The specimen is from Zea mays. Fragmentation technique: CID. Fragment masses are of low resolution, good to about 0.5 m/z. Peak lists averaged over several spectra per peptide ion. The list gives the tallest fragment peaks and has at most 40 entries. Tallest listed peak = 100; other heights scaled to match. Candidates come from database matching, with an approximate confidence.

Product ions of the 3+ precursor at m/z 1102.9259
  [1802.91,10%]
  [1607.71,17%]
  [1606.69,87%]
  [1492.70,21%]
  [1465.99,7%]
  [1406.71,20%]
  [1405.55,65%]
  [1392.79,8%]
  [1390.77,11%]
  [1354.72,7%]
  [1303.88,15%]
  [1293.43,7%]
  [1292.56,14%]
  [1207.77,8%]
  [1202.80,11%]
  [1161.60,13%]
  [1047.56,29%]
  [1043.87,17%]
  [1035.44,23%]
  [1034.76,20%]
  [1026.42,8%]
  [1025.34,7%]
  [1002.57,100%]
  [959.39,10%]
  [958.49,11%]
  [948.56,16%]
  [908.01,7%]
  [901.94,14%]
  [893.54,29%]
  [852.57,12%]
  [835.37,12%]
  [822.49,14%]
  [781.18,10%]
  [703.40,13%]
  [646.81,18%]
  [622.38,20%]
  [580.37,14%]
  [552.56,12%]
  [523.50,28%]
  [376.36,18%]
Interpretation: (tmt)-YC(cam)PNALVNMISNPVNSTVPIAAEVFK(tmt)
Confidence: 99%
Other contenders: none in contention
Modified residues: a TMT 6/10/11-plex tag on the N-terminus, carbamidomethylation on C2 and a TMT 6/10/11-plex tag on K26; Formula: C143[13C]8H242N34[15N]2O42S2
Fragment ions: y1 (376.36); y2 (523.50); y3 (622.38); y5 (822.49); y6 (893.54); y8 2+ (552.56); y9 (1202.80); y10 (1303.88); y11 (1390.77); y15 2+ (908.01); b5 (835.37); b6 (948.56); b7 (1047.56); b8 (1161.60); b9 (1292.56); b9 2+ (646.81); b10 (1405.55); b10 2+ (703.40); b11 (1492.70); b12 (1606.69); b13 2+ (852.57); b14 (1802.91); b14 2+ (901.94); b16 2+ (1002.57); b20 2+ (1207.77); b24 2+ (1392.79); b25 2+ (1465.99); b9 isotope (1293.43); b10 isotope (1406.71); b12 isotope (1607.71)